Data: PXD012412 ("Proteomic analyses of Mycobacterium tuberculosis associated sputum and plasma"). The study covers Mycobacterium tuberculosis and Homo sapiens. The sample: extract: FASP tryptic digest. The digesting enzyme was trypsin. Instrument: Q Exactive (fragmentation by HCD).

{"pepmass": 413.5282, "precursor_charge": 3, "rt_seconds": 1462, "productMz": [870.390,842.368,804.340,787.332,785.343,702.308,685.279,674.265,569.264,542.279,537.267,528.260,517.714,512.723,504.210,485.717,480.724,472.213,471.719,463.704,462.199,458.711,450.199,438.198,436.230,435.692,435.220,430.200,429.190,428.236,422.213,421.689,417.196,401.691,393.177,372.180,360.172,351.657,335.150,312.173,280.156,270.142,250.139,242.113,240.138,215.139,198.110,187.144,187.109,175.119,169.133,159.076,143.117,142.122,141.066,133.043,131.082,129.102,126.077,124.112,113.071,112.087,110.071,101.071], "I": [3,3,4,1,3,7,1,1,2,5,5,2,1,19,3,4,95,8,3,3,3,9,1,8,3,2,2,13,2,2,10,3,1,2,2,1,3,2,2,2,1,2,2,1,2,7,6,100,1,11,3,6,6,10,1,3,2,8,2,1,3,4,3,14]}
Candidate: TITGM[+15.9949]C[+57.0215]NNRR
Certainty: confident, 99%
Could also be: nothing close
PTMs: oxidation on M5 and carbamidomethylation on C6
Formula: C46H83N19O17S2
Theoretical neutral mass: 1237.5656 Da
From protein: Myeloperoxidase (MPO, P05164)
Taxon: Homo sapiens
Annotated peaks: y1 175.119, y4^2 280.156, y5^2 360.172, y7^2 462.199, y8^2 512.723, y9^2 569.264, b2 215.139, y3-17 428.236, y4-17 542.279, y5-17 702.308, y5-17^2 351.657, y7-64^2 430.200, y8-64^2 480.724, y8-17^2 504.210, y9-64^2 537.267, a2 187.144, Imm-R-17 112.087, Imm-C(cam) 133.043